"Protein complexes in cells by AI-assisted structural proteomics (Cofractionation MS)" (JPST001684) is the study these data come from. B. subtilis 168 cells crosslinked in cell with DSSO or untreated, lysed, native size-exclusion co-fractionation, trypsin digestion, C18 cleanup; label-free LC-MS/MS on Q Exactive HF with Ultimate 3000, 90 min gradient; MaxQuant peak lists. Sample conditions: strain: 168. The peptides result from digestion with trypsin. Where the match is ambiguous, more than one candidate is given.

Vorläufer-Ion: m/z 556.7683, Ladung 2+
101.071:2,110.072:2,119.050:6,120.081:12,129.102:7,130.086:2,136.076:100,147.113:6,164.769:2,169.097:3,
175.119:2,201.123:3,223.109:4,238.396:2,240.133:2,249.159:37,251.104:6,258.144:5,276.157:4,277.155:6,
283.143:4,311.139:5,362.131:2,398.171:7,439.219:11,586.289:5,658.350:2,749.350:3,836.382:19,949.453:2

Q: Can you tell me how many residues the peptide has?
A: 8 residues long.

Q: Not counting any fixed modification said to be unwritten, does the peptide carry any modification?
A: No, nothing to report.

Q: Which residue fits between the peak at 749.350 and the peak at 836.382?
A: The residue mass of serine (S) is 87.032, which matches the gap of 87.032.

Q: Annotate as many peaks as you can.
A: 120.081 is Imm-F | 129.102 is y1-H2O | 130.086 is y1-NH3 | 136.076 is Imm-Y | 147.113 is y1 | 201.123 is internal LS | 223.109 is internal SY-CO | 249.159 is a2 | 251.104 is internal SY | 258.144 is y2-H2O | 276.157 is y2 | 277.155 is b2 | 283.143 is internal YF-CO | 311.139 is internal YF | 398.171 is internal SYF | 439.219 is y3 | 586.289 is y4 | 749.350 is y5 | 836.382 is y6

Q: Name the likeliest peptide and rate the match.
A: YLSYFYEK (prob. 99%)